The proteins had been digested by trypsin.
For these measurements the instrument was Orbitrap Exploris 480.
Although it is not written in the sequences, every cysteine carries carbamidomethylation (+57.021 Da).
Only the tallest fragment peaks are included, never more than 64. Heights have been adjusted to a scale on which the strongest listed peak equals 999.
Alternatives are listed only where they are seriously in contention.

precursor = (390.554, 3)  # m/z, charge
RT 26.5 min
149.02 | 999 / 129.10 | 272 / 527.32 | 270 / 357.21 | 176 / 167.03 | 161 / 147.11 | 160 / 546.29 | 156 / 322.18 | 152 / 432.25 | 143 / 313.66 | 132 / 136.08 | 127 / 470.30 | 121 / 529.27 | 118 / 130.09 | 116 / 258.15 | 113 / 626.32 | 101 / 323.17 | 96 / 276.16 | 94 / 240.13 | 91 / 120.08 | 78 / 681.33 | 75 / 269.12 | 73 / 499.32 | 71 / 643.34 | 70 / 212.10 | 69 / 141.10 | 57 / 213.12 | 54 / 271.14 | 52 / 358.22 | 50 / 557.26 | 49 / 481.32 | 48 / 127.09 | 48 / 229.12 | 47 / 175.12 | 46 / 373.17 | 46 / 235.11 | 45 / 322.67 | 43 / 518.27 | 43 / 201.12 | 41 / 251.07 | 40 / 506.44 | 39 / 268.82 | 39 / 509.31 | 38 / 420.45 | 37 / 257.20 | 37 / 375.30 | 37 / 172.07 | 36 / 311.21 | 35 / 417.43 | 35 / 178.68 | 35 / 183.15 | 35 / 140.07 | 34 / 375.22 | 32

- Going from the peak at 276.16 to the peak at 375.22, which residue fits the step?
  Taking the difference yields 99.06, in agreement with valine (V), residue mass 99.07.

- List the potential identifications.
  {"KVELGPNGVEK": 0.99}

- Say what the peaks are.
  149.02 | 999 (?) / 129.10 | 272 (y1-H2O) / 527.32 | 270 (b5) / 357.21 | 176 (b3) / 167.03 | 161 (?) / 147.11 | 160 (y1) / 546.29 | 156 (y5) / 322.18 | 152 (y6++) / 432.25 | 143 (y4) / 313.66 | 132 (y6-NH3++) / 136.08 | 127 (?) / 470.30 | 121 (b4) / 529.27 | 118 (y5-NH3) / 130.09 | 116 (y1-NH3) / 258.15 | 113 (y2-H2O) / 626.32 | 101 (y6-NH3) / 323.17 | 96 (?) / 276.16 | 94 (y2) / 240.13 | 91 (?) / 120.08 | 78 (?) / 681.33 | 75 (?) / 269.12 | 73 (internal GPN) / 499.32 | 71 (a5) / 643.34 | 70 (y6) / 212.10 | 69 (?) / 141.10 | 57 (?) / 213.12 | 54 (?) / 271.14 | 52 (internal NGV) / 358.22 | 50 (?) / 557.26 | 49 (?) / 481.32 | 48 (?) / 127.09 | 48 (?) / 229.12 | 47 (?) / 175.12 | 46 (?) / 373.17 | 46 (?) / 235.11 | 45 (?) / 322.67 | 43 (?) / 518.27 | 43 (?) / 201.12 | 41 (?) / 251.07 | 40 (?) / 506.44 | 39 (?) / 268.82 | 39 (?) / 509.31 | 38 (b5-H2O) / 420.45 | 37 (?) / 257.20 | 37 (?) / 375.30 | 37 (?) / 172.07 | 36 (?) / 311.21 | 35 (?) / 417.43 | 35 (?) / 178.68 | 35 (?) / 183.15 | 35 (?) / 140.07 | 34 (?) / 375.22 | 32 (y3)

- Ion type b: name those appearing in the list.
  b3, b4 and b5.